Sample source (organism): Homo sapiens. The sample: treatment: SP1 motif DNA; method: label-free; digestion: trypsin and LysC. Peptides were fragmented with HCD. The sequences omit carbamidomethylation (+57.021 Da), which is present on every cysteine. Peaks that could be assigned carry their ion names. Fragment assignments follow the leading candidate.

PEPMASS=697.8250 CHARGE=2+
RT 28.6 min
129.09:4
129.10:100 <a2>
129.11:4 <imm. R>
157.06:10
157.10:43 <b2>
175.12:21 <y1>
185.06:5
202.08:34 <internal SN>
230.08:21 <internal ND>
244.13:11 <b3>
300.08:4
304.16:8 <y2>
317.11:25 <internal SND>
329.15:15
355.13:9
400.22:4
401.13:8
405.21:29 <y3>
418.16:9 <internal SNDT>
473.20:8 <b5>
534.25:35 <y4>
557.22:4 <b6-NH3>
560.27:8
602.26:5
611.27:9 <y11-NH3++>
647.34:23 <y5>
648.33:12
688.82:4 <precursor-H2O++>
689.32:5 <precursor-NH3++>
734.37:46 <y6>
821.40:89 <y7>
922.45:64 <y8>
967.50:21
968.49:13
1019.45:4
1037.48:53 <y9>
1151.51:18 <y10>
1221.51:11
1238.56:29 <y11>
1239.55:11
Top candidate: GVSNDTSSLETER 0.99
Mods: none
Chemical formula: C54H91N17O26
Monoisotopic mass: 1393.6321 Da
Precursor mass error: +2.4 ppm
From protein: Histone-lysine N-methyltransferase EHMT2 (EHMT2, Q96KQ7)
Taxon: Homo sapiens
Observed mass: 1393.635 Da
Order taken from the database: G1-V2